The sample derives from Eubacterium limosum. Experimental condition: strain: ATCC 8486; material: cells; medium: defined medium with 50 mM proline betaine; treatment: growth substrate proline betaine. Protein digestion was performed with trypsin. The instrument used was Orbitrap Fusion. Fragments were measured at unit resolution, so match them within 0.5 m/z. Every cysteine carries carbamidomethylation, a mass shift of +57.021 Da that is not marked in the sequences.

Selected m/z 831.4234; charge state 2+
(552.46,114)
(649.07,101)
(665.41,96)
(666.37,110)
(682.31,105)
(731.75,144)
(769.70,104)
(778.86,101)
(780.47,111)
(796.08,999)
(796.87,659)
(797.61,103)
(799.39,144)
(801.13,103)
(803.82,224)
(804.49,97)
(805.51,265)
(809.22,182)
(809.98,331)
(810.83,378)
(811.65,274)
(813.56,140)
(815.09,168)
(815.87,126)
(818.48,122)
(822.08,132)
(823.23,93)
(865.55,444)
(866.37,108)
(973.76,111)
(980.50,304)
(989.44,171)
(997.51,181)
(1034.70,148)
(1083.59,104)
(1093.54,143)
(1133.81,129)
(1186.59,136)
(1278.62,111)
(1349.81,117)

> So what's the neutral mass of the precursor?
From (m/z − 1.00728) × 2 we get 1660.832 Da.

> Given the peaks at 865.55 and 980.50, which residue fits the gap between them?
A residue mass of 115.03, that of aspartate (D), matches the observed gap of 114.95.

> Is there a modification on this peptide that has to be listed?
No.

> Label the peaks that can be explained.
865.55  y7
980.50  y8
1093.54  y9
1278.62  y11
1349.81  y12
796.08  y14^2+
682.31  b7
1186.59  b11
665.41  b7-NH3
780.47  b8-NH3
866.37  y7 isotope

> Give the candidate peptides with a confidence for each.
1. AQIANALDPEYLESK [99%]

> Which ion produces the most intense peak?
m/z 796.08 is assigned as y14^2+, that is, the last 14 residues (QIANALDPEYLESK), charge 2+.

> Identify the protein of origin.
Phosphomethylpyrimidine synthase (B2M23_05585, A0AAC9QSP2), residues 383 to 397; it is shared, with other genes numbering 1.